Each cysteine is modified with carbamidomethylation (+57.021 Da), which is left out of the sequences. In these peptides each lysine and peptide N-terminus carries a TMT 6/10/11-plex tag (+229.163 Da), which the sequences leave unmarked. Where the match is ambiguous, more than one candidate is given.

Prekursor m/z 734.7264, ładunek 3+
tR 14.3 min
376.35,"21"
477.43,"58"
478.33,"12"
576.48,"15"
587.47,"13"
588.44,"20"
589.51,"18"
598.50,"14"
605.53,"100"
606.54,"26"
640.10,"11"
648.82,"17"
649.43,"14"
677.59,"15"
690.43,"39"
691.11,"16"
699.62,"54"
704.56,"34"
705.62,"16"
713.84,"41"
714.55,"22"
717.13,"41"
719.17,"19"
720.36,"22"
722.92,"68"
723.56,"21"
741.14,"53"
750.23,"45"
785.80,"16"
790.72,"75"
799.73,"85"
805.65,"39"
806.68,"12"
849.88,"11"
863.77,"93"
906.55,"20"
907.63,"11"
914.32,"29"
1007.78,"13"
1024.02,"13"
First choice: RDGSSSSSTTTTTVQTK - 99%
Mods: only the fixed ones; Precursor mass error: +1.5 ppm; Share of listed intensity explained: 71%; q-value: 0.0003; Source protein: Smoothelin (Smtn, Q9D7A0); Location: 219-235; Precursor neutral mass: 2201.157 Da; Order not fixed by the main ion series: R1-T10
Annotated peaks:
  605.53 y3 or y9^2
  863.77 b15^2
  799.73 b14^2
  790.72 b14-H2O^2
  477.43 y2
  699.62 b12^2
  741.14 b13-H2O^2
  750.23 b13^2
  805.65 y5
  690.43 b12-H2O^2
  704.56 y4
  914.32 b16^2
  714.55 b5-H2O
  376.35 y1
  588.44 y3-NH3
  906.55 b7 or y6
  648.82 b11^2 or y10^2
  705.62 y4 isotope
  598.50 b10^2
  587.47 y3-H2O
  1007.78 y7
  806.68 y5 isotope
  478.33 y2 isotope
  640.10 b11-H2O^2 or y10-H2O^2

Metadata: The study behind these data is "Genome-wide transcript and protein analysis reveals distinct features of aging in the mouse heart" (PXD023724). Biological source: Mus musculus. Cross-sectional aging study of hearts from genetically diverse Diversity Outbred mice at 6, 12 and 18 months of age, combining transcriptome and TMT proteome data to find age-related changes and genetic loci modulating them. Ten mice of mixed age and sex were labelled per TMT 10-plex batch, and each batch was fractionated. Sample conditions: strain: Diversity Outbred; material: heart; mixed in run: 10 mice of ages 6, 12 and 18 months, both sexes. Digestion of the proteins employed trypsin. MS2 spectra: CID, acquired on Orbitrap Fusion. The fragment scans are low resolution (about ±0.5 m/z).